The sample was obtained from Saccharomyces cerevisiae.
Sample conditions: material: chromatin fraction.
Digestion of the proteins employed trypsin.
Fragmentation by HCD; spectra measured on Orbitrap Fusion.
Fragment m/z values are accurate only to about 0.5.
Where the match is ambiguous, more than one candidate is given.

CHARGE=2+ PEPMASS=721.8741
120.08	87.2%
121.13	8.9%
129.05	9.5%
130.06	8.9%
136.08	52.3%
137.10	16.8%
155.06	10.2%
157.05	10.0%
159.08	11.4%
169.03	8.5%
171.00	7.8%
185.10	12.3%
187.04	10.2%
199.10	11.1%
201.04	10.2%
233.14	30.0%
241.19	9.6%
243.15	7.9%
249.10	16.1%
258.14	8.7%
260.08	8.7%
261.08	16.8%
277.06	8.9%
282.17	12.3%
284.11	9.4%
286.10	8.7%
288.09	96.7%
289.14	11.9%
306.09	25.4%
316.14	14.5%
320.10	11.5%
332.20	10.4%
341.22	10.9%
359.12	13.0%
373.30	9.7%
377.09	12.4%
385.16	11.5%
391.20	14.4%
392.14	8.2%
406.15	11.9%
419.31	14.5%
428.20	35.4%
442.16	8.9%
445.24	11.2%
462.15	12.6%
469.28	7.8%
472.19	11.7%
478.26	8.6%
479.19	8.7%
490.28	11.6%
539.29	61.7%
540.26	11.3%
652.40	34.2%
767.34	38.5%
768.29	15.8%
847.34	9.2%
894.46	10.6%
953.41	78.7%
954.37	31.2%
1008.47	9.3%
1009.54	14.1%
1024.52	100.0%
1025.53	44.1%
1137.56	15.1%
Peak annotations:
155.06: y1
284.11: y2
341.22: y3
442.16: y4
539.29: y5
652.40: y6
767.34: y7
953.41: y8
1024.52: y9
1137.56: y10
306.09: b3
419.31: b4
490.28: b5
288.09: b3-H2O
472.19: b5-H2O
391.20: a4
120.08: immonium F
540.26: y5+i
768.29: y7+i
954.37: y8+i
1025.53: y9+i
Best hit: GTFIAWDLPTGEK[Label:13C(6)15N(2)] - high
Modified residues: a heavy SILAC label on K13; Formula: C61[13C]6H99N13[15N]2O20; Calculated mass: 1441.7333 Da; Backbone bonds with an ion: 10 of 12; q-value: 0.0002; From protein: 4-aminobutyrate aminotransferase (UGA1, P17649); Neutral mass: 1441.734 Da